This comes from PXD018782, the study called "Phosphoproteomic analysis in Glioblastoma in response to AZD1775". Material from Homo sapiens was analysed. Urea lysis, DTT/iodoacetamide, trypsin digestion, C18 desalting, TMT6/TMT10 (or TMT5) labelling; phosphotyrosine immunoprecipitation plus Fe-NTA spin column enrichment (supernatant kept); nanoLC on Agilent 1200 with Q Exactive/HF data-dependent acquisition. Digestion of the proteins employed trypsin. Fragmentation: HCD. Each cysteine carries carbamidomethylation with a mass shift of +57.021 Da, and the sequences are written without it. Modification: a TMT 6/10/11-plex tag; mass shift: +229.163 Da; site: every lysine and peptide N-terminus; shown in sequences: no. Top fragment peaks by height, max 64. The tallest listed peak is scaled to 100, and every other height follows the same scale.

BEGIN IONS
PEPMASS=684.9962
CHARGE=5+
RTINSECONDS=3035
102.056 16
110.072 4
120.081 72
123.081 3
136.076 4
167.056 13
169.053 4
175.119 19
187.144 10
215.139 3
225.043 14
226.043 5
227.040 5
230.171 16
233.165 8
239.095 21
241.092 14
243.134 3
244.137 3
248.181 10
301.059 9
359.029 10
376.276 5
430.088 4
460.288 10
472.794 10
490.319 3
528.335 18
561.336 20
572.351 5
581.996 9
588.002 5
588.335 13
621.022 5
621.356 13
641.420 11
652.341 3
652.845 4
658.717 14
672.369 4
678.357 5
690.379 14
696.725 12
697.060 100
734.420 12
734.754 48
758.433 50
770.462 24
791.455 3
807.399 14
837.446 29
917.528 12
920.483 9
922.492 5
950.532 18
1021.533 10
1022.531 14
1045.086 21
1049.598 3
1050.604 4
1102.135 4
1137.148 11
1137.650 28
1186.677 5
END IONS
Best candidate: IKEDEDDKTVLDLAVVLFETATLR
How sure: 0.99
Modifications: only the fixed ones
Mass error: +2.2 ppm
Bond coverage: 15 of 23
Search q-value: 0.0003
Peak identities:
102.056 immonium E
120.081 immonium F
175.119 y1
187.144 internal-TL-CO
215.139 internal-TL
230.171 intact tag
460.288 y4
472.794 b4++
561.336 y5
588.002 b9+++
621.022 b10+++
652.341 b7++
652.845 b7++ 13C
658.717 b11+++
672.369 y6-H2O
690.379 y6
697.060 b12+++
734.754 b13+++
758.433 b14+++
791.455 b15+++
837.446 y7
950.532 y8
1045.086 b12++
1049.598 y9
1050.604 y9 13C
1137.148 b14++
1137.650 b14++ 13C
1186.677 b15++